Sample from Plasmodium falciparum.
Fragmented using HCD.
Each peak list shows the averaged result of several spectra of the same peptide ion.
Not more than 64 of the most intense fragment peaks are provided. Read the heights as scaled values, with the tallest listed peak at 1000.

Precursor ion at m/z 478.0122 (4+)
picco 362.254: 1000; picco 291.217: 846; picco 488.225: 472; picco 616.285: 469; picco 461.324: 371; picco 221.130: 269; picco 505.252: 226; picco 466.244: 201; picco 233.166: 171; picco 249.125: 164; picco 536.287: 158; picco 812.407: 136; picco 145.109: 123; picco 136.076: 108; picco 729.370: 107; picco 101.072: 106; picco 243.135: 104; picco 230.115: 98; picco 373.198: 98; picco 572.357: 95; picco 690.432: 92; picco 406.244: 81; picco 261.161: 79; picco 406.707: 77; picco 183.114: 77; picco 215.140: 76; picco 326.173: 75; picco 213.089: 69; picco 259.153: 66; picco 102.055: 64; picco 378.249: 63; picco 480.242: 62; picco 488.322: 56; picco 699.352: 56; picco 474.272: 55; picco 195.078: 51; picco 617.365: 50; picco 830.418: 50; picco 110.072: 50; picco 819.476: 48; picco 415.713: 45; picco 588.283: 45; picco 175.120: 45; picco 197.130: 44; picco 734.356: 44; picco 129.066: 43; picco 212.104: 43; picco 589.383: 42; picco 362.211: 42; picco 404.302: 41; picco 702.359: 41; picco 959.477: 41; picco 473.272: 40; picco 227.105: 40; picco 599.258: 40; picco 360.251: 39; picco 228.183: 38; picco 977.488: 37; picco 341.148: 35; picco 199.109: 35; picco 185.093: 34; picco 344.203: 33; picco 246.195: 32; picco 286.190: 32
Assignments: 101.072 -> immonium Q; 102.055 -> immonium E; 145.109 -> cleaved tag; 197.130 -> int LT-18; 212.104 -> int TQ-18; 215.140 -> int LT; 221.130 -> int TF-28; 230.115 -> int TQ; 233.166 -> int FL-28; 243.135 -> int LE; 249.125 -> int TF; 259.153 -> b1; 261.161 -> int FL; 291.217 -> y1; 344.203 -> int LTF-18; 362.211 -> int LTF; 362.254 -> y2; 373.198 -> b2; 461.324 -> y3; 488.225 -> b3; 572.357 -> y4-17; 588.283 -> a4; 589.383 -> y4; 599.258 -> b4-17; 616.285 -> b4; 690.432 -> y5; 729.370 -> b5; 812.407 -> b6-18; 819.476 -> y6; 830.418 -> b6; 959.477 -> b7-18; 977.488 -> b7
Candidate: (+144.10)-NNDQLTFLETQVAK(+144.10)
ID confidence: 99%
Molecular formula: C78[13C]6H137N21[15N]2O27
Calculated mass: 1908.0196 Da
Share of listed intensity explained: 72%
Cleavages seen: 13 of 13